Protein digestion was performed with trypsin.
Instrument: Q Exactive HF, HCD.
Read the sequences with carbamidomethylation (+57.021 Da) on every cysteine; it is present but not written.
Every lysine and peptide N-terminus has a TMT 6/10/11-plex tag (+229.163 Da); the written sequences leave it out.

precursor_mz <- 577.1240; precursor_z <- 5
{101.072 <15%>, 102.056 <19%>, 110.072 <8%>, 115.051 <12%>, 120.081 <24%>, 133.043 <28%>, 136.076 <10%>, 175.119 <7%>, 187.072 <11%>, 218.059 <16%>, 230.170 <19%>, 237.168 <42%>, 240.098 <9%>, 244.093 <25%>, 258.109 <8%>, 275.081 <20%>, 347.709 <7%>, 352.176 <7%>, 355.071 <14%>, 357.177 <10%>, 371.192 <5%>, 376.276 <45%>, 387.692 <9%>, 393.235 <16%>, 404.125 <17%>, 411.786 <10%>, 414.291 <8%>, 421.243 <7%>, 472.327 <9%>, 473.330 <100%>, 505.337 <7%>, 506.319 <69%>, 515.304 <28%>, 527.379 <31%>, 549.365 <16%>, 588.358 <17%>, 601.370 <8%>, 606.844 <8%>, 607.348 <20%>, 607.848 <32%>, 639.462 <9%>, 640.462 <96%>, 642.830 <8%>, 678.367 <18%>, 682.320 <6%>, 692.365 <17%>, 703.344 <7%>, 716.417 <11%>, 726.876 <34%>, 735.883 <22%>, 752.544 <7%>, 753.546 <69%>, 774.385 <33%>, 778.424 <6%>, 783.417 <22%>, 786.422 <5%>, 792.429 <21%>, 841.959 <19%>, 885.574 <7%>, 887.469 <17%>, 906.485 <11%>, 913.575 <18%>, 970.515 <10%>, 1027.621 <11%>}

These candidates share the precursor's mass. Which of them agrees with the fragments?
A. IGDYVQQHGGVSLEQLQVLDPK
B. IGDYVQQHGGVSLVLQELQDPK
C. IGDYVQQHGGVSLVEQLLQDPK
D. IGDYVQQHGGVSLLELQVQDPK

C - IGDYVQQHGGVSLVEQLLQDPK. How many b and y ions match? 10 for A, 12 for B, 14 for C and 11 for D.

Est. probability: 99%
Fragment annotation: y1 376.276, y2 473.330, y2^2 237.168, y3 588.358, y4 716.417, b3 515.304, b4 678.367, b10^2 642.830, b11^2 692.365, b12^2 735.883, b13^2 792.429, b14^2 841.959, b15^2 906.485, b16^2 970.515, b12-18^2 726.876, b13-18^2 783.417, int VEQ 357.177, int EQL 371.192, immonium Q 101.072, immonium E 102.056, immonium H 110.072, immonium Y 136.076, cleaved tag 230.170